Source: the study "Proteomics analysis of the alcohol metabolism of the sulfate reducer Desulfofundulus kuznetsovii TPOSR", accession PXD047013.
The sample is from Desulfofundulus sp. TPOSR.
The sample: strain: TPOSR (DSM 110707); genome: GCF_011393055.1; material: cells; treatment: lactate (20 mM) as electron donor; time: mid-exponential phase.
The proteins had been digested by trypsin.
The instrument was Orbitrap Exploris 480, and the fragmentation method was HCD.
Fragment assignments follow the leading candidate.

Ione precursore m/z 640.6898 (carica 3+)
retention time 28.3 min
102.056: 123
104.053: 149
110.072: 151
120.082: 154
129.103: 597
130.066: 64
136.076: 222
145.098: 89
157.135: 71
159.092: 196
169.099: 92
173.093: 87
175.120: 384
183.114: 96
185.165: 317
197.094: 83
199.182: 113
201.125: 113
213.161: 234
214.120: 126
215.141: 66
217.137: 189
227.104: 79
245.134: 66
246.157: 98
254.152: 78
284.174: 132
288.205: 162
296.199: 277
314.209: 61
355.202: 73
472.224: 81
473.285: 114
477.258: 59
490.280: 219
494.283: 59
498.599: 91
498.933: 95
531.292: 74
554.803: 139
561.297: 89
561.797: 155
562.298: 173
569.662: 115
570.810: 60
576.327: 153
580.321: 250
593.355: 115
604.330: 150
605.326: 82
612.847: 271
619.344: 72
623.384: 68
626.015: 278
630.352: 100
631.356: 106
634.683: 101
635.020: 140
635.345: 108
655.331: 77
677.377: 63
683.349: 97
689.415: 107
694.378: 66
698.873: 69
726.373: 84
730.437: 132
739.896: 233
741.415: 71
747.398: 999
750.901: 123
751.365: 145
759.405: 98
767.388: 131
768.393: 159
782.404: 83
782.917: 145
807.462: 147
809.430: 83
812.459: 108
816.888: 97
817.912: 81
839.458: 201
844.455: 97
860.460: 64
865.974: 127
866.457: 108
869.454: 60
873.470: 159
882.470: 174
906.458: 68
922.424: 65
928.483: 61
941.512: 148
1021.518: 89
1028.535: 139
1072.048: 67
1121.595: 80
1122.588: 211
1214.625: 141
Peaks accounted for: 175.120 is y_1, 494.283 is y_3, 593.355 is y_4, 490.280 is y_7++, 554.803 is y_8++, 683.349 is y_11++, 739.896 is y_12++, 173.093 is b_2, 812.459 is b_8, 941.512 is b_9, 1028.535 is b_10, 1214.625 is b_11, 873.470 is b_15++, 477.258 is y_3-NH3, 576.327 is y_4-NH3, 689.415 is y_5-NH3, 809.430 is y_13-NH3++, 865.974 is y_14-NH3++, 145.098 is a_2, 634.683 is prec-H2O+++, 635.020 is prec-NH3+++, 102.056 is immonium E, 136.076 is immonium Y, 159.092 is immonium W
ID: TALRLGAEESWIVYRR (0.99)
Elemental formula: C86H138N26O24 | Precursor neutral mass: 1919.048 Da | Stretches of unproven order: T1-A2, L3-R4, G6-E8, Y14-R15